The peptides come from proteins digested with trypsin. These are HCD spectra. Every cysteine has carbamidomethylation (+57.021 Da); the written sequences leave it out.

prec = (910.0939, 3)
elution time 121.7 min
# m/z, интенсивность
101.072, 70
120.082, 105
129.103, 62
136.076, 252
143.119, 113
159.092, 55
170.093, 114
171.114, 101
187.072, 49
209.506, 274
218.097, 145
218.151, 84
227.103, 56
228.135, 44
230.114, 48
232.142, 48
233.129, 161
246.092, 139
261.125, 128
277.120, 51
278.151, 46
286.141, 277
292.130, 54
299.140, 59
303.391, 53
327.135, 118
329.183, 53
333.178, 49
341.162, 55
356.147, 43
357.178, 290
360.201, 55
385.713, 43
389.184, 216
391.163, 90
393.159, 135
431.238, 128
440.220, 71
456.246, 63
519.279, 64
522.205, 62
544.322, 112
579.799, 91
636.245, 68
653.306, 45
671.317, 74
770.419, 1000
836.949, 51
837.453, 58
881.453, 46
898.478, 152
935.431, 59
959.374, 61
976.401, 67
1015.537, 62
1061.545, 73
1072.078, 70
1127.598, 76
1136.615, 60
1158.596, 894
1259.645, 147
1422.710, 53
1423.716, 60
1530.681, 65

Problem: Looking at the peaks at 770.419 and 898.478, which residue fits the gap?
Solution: With a residue mass of 128.059, glutamine (Q) matches the gap of 128.059.

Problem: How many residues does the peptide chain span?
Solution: 23 residues in total.

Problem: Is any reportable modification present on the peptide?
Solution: Nope.

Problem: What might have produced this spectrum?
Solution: NMFENPGWTTQYTPYQPEIAQGR
How sure: very strong, 99%
Other candidates: none close

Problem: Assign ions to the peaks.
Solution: immonium Q (101.072); immonium F (120.082); immonium Y (136.076); immonium W (159.092); a2 (218.097); internal PE (227.103); internal TQ (230.114); y2 (232.142); internal PY-CO (233.129); b2 (246.092); internal PY (261.125); internal FE (277.120); internal QY (292.130); internal PGW (341.162); y3 (360.201); y7^2 (385.713); internal WTT (389.184); internal FEN (391.163); b3 (393.159); y4 (431.238); b4 (522.205); y5 (544.322); y10^2 (579.799); b5 (636.245); internal PGWTTQ (671.317); y7 (770.419); y8-NH3 (881.453); y8 (898.478); b8-NH3 (959.374); b8 (976.401); y9 (1061.545); y10 (1158.596); y11 (1259.645); y12 (1422.710); y12 isotope (1423.716)

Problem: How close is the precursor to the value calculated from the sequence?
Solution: The theoretical m/z is 910.0869, which gives an error of +7.7 ppm.

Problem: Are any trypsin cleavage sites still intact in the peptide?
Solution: No site was missed.

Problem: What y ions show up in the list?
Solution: y2, y3, y4, y5, y7, y8, y9, y10, y11 and y12.

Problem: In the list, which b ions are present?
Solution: b2, b3, b4, b5 and b8.